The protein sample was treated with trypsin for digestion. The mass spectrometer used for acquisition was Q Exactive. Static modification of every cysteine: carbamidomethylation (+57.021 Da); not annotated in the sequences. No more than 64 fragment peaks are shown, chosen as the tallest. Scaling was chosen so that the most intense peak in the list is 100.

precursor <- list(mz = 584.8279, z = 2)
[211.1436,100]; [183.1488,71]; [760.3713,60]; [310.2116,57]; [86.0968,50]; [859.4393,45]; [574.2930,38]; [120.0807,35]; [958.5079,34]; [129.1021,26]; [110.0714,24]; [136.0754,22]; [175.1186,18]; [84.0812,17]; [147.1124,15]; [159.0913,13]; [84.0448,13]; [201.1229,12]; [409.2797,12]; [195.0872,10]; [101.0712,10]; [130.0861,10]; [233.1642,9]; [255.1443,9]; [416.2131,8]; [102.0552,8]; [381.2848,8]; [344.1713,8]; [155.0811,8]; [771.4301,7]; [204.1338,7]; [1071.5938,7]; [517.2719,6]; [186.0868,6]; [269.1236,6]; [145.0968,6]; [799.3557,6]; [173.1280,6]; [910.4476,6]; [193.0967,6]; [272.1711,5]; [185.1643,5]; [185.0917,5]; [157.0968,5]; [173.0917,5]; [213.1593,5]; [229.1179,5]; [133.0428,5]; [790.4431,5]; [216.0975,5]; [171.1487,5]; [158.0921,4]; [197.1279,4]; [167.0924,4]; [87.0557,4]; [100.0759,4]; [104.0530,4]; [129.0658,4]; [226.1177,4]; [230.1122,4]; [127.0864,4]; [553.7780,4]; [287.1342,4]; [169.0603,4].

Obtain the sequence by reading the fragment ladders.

The precursor appears at m/z 584.8279 with charge 2+; its neutral mass is 1167.641 Da.

Here is the y series, read from the C-terminus and starting from water plus a proton (19.018):
y1 175.1186: +156.1008 = R
y2 272.1711: +97.0525 = P
y(n) 517.2719: +245.1008 = a gap that may be M + N (this step gives no order)
y(n) 574.2930: +57.0211 = G
y(n) 760.3713: +186.0783 = W
y(n) 859.4393: +99.0680 = V
y(n) 958.5079: +99.0686 = V
y(n) 1071.5938: +113.0859 = L/I
From the end of the y ladder to the whole peptide (MH+): 97.05 = P

Here is the b series, read from the N-terminus and starting from a proton (1.007):
b2 211.1436: +210.1363 = a gap that may be L/I + P (this step gives no order)
b3 310.2116: +99.0680 = V
b4 409.2797: +99.0681 = V

Combined: PLVVWG[245.1008]PR. These steps give only the mass of each gap. L stands for leucine or isoleucine, which have the same mass.

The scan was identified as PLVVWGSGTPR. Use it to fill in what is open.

245.1008 = SGT (calculated 245.101)
Its calculated mass is 1167.640 Da, and the precursor gives 1167.641.

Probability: 99%
Peak identities: 86.0968 [immonium L/I] | 158.0921 [y1-NH3] | 159.0913 [immonium W] | 175.1186 [y1] | 183.1488 [a2] | 185.1643 [int. LV-CO] | 211.1436 [b2] | 213.1593 [int. LV] | 255.1443 [y2-NH3] | 272.1711 [y2] | 310.2116 [b3] | 381.2848 [a4] | 409.2797 [b4] | 517.2719 [y5] | 574.2930 [y6] | 760.3713 [y7] | 859.4393 [y8] | 958.5079 [y9] | 1071.5938 [y10]